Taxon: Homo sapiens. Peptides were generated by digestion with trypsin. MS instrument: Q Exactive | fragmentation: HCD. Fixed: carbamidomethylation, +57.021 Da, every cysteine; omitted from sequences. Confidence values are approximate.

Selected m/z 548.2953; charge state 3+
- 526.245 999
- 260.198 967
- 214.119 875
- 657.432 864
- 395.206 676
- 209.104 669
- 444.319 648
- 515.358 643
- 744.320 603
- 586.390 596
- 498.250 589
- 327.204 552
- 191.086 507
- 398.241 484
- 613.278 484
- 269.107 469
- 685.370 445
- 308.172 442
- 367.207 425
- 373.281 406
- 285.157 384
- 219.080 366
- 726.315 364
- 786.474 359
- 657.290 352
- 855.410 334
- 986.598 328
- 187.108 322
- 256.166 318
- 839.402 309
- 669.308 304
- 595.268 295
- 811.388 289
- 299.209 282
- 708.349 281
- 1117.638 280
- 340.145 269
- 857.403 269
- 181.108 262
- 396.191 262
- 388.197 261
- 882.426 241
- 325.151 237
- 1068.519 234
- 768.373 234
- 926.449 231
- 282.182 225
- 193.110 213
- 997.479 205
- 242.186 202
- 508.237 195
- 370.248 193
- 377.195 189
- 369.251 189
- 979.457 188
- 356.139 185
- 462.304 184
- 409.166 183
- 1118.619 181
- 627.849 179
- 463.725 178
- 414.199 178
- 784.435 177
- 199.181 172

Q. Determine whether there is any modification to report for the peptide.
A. Yes. To be listed: deamidation on Q9.

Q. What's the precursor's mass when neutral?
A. 1641.864 Da, which is the difference m/z − 1.00728 multiplied by 3.

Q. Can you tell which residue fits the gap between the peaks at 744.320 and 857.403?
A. For a gap of 113.083, the match is leucine or isoleucine (L/I), with residue mass 113.084.

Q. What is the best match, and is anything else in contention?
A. MSVAHMSLQ(+0.98)AAAALLK
Conf.: 99%
Alternatives: none

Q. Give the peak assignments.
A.
y2	260.198
y3	373.281
y4	444.319
y5	515.358
y6	586.390
y7	657.432
y8	786.474
y10	986.598
y11	1117.638
y12 2+	627.849
b2	219.080
b5	526.245
b6	657.290
b7	744.320
b8	857.403
y2-H2O	242.186
b5-H2O	508.237
b7-H2O	726.315
a2	191.086
a5	498.250
internal-AAA	214.119
internal-AAL	256.166
internal-AAAA	285.157
internal-VAH	308.172
internal-AAAL	327.204
internal-AHM	340.145
internal-HMS	356.139
internal-AALL	369.251
internal-SVAH	395.206

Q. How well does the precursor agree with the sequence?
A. By calculation the m/z is 548.2934, which means an error of +3.5 ppm.

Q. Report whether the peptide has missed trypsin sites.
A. There are none.

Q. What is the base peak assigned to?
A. At m/z 526.245: b5, corresponding to the first 5 residues (MSVAH), charge 1+.